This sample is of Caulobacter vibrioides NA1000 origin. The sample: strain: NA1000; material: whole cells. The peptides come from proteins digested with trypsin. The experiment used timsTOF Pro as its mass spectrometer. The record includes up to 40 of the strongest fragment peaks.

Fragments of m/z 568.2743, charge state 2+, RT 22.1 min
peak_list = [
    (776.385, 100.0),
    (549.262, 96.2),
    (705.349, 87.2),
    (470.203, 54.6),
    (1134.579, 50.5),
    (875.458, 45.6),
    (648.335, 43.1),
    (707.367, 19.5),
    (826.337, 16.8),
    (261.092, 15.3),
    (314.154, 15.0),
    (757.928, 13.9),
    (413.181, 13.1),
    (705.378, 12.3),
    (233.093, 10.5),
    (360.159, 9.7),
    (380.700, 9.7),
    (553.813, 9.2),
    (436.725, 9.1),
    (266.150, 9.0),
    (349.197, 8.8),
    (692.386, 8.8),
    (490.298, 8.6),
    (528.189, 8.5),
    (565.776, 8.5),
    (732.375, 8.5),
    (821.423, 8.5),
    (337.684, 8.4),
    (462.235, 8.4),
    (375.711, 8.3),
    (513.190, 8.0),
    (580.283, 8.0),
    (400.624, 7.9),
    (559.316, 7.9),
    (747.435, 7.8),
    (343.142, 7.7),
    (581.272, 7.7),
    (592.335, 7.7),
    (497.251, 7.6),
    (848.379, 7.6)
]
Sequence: EMVAGVSTADR, probability 99%
Modifications: none | Calculated monoisotopic mass: 1134.5339 Da | Error: +0.1 ppm | Intensity explained: 60% | Bonds covered: 6 of 10 | Organism: Caulobacter vibrioides | Precursor neutral mass: 1134.534 Da
Annotation: 776.39 = y8; 549.26 = y5; 705.35 = y7; 470.20 = b5-H2O; 875.46 = y9; 648.34 = y6; 261.09 = b2; 413.18 = b4-H2O; 233.09 = a2; 360.16 = b3; 462.24 = y4